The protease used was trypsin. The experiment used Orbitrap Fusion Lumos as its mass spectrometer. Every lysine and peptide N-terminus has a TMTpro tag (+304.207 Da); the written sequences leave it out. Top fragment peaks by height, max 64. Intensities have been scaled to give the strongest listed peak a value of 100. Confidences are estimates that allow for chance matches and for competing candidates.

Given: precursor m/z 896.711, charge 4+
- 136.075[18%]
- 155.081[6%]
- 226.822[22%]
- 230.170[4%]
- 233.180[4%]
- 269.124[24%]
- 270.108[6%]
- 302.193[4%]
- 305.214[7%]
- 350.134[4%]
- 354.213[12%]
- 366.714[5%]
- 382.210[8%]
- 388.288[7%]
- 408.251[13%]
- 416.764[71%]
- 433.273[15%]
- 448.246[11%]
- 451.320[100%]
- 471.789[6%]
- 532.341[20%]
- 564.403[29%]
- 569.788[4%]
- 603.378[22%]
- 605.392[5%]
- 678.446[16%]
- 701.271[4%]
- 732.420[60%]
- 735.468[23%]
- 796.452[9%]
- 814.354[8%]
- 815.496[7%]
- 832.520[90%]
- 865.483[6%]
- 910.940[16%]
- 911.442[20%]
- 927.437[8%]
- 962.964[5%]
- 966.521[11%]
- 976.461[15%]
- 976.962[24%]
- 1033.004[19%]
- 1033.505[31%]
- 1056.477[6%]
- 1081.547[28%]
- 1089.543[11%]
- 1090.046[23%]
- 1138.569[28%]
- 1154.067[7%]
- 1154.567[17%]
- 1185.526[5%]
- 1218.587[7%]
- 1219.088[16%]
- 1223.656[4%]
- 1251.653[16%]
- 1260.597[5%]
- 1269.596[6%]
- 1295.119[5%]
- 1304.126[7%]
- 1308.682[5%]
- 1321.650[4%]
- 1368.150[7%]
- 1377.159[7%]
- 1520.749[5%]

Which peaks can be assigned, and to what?
mz,ion
451.32,y1 +K
564.40,y2 +I
678.45,y3 +N
735.47,y4 +G
832.52,y5 +P
416.76,y5(2+)
1090.05,y16(2+)
433.27,b1 +Q
532.34,b2 +V
603.38,b3 +A
732.42,b4 +E
966.52,b6 +YA
1081.55,b7 +D
1138.57,b8 +G
1251.65,b9 +I
1308.68,b10 +G
1520.75,b12 +PD
910.94,b14(2+) +YH
976.46,b15(2+) +M
1033.00,b16(2+) +L
1089.54,b17(2+) +I
1154.07,b18(2+) +E
1218.59,b19(2+) +E
815.50,y5-NH3
408.25,y5-NH3(2+)
1260.60,b20-NH3(2+)
1368.15,b22-NH3(2+)
1223.66,a9
155.08,internal GP
269.12,internal PGN
270.11,internal GPD
350.13,internal YAD
382.21,internal PGNI
136.08,immonium Y
305.21,tag ion
911.44,b14(2+)+i
976.96,b15(2+)+i
1033.51,b16(2+)+i
1154.57,b18(2+)+i
1219.09,b19(2+)+i

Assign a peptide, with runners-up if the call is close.
QVAEYADGIGPDYHMLIEETSQPGNIK
P(correct): 99%

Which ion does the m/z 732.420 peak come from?
The ion b4 accounts for m/z 732.420: the first 4 residues (QVAE), charge 1+.

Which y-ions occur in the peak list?
y1, y2, y3, y4, y5 and y16.

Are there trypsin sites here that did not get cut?
No, none.

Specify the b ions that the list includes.
b1, b2, b3, b4, b6, b7, b8, b9, b10, b12, b14, b15, b16, b17, b18 and b19.